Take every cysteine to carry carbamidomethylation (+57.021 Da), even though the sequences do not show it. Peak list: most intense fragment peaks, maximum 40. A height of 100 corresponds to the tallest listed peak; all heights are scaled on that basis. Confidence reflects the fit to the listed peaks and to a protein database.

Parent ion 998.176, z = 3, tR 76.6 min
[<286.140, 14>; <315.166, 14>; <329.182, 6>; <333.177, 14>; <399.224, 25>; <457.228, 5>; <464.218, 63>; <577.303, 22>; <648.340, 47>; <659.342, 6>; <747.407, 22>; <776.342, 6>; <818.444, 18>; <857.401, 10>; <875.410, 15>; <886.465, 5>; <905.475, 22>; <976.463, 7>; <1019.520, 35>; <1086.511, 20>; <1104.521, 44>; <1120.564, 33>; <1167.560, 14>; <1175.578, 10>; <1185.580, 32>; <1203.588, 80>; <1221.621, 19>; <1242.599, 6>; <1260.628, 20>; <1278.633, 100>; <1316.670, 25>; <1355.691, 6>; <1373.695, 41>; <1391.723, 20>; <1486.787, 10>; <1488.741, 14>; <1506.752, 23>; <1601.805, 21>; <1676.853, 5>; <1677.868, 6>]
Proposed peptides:
#1 ESTGTDGKVTGAVIGIDLGTTNSAVAIMEGK - 99%
Mods: none; Calculated mass: 2991.5070 Da; Explained intensity: 96%; Bond coverage: 20 of 30; Protein: Iron-sulfur cluster biogenesis chaperone, mitochondrial (SMACR_03781, A0A8S8ZHR6); Taxon: Sordaria macrospora; Observed mass: 2991.506 Da
Peak identities: y13 at 1278.633, b13 at 1203.588, y4 at 464.218, y6 at 648.340, b12 at 1104.521, b15 at 1373.695, y10 at 1019.520, y11 at 1120.564, b13-H2O at 1185.580, int IGID at 399.224, b14 at 1316.670, y15 at 1506.752, y5 at 577.303, y9 at 905.475, y7 at 747.407, b17 at 1601.805, y13-H2O at 1260.628, b12-H2O at 1086.511, y14 at 1391.723, y12 at 1221.621, y8 at 818.444, b9 at 875.410, y3 at 333.177, y15-H2O at 1488.741, int GID at 286.140, y3-H2O at 315.166, b9-H2O at 857.401, b16 at 1486.787, b10 at 976.463, b15-H2O at 1355.691, b8 at 776.342, y17+i at 1677.868, int VTGA at 329.182, b19^2 at 886.465, y17 at 1676.853

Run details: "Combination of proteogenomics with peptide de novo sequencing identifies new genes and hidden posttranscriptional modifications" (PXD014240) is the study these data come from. The sample was taken from Sordaria macrospora. Digestion: trypsin.